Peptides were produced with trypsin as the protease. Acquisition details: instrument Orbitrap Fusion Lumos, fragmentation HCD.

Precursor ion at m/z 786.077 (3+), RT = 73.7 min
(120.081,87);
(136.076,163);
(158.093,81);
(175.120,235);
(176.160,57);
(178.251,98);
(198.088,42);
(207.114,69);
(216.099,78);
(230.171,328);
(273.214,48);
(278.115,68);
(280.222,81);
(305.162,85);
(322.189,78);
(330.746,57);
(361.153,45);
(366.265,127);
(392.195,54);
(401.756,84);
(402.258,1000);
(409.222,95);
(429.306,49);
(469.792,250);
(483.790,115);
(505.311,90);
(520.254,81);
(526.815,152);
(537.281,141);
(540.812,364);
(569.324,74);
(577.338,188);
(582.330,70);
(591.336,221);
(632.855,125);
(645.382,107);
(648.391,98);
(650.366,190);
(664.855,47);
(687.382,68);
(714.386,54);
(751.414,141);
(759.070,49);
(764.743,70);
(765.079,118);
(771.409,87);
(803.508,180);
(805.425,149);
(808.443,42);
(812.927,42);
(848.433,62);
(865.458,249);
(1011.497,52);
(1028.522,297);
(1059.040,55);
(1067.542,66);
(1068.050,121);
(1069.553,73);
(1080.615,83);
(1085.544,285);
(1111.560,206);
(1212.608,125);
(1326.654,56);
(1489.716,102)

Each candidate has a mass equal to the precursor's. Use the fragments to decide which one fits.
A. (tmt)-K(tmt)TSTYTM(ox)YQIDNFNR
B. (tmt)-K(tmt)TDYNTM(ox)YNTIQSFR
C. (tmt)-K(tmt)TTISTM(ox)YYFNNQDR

Candidate B. Per candidate, the matched b and y ions number 1 for A, 15 for B and 1 for C.

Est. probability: 0.99
Matched peaks: 120.08 immonium F | 136.08 immonium Y | 158.09 y1-NH3 | 175.12 y1 | 198.09 internal-NT-H2O | 216.10 internal-NT | 230.17 tag ion | 278.12 internal-YN | 305.16 y2-NH3 | 322.19 y2 | 392.20 y3-NH3 | 402.26 b3++ | 409.22 y3 | 483.79 b4++ | 520.25 y4-NH3 | 537.28 y4 | 540.81 b5++ | 582.33 b6-H2O++ | 591.34 b6++ | 650.37 y5 | 664.86 b7++ | 751.41 y6 | 764.74 precursor-CH4SO+++ | 765.08 precursor-CH4SO+++ M+1 | 803.51 b3 | 848.43 y7-NH3 | 865.46 y7 | 1011.50 y8-NH3 | 1028.52 y8 | 1080.62 b5 | 1111.56 y9-CH4SO | 1212.61 y10-CH4SO | 1326.65 y11-CH4SO | 1489.72 y12-CH4SO